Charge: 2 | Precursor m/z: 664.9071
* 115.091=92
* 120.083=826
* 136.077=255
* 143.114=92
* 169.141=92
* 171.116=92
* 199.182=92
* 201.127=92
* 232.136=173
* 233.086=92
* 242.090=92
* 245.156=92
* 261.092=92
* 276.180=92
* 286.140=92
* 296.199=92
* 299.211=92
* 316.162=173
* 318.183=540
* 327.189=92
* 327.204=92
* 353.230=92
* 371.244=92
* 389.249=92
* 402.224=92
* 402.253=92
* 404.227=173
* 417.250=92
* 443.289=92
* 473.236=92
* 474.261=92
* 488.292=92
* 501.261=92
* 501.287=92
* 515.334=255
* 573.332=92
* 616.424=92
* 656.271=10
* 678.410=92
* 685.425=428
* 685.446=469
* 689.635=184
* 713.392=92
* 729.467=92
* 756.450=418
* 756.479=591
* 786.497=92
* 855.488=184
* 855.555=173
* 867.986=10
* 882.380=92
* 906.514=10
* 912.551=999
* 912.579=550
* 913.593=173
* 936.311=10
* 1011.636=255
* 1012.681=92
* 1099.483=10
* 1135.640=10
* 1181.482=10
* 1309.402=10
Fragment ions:
232.136 → y2 +GR
402.253 → y4 +GL
515.334 → y5 +I
685.446 → y7 +GL
756.479 → y8 +A
855.555 → y9 +V
912.551 → y10 +G
1011.636 → y11 +V
171.116 → b2 +GL
318.183 → b3 +F
417.250 → b4 +V
474.261 → b5 +G
573.332 → b6 +V
143.114 → a2
327.204 → VGVA internal
120.083 → F immonium
Proposed peptide: GLFVGVAGLIGLGR
Posterior probability: 99%
Formula: C62H105N17O15
Precursor error: +1.5 ppm
Intensity explained: 48%
Cleavages seen: 9 of 13
Observed mass: 1327.800 Da
Residues whose order the peaks leave open: G1-L2, G8-L9, G11-L12, G13-R14

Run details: The sample was obtained from Vitis vinifera. Apoplastic fluid from vacuum-infiltrated leaves; proteins precipitated with ammonium acetate in methanol, separated by 1D gel into two fractions, in-gel trypsin digestion; nanoLC425 Eksigent coupled to a TripleTOF 6600, search against NCBI Vitis vinifera. Recorded for this sample: material: leaf apoplastic fluid; extract: apoplastic proteins, methanol/ammonium acetate precipitated, in-gel trypsin digest. Protease for the digest: trypsin. What were the spectra measured on? TripleTOF 6600.